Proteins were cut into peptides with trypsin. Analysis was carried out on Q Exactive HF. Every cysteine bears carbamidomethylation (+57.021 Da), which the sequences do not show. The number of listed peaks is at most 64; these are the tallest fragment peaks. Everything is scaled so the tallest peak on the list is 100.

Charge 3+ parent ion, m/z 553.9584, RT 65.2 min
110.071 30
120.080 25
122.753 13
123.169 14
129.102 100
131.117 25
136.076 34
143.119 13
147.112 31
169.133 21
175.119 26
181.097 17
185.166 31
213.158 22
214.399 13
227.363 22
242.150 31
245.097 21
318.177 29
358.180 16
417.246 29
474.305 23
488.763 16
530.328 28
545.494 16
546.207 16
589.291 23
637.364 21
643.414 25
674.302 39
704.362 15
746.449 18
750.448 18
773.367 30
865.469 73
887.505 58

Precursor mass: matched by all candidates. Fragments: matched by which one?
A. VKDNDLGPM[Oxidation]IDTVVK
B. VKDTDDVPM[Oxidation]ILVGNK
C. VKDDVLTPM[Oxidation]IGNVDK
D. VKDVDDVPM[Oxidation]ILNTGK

The answer is B, VKDTDDVPM[Oxidation]ILVGNK. How many b and y ions match? 1 for A, 8 for B, 1 for C and 1 for D.

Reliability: firm, 99%
Assigned peaks:
y1-18 129.102
y1 147.112
y3 318.177
internal-PM[Oxidation]I 358.180
y4 417.246
y5 530.328
y6 643.414
b6 674.302
b7 773.367
y8 887.505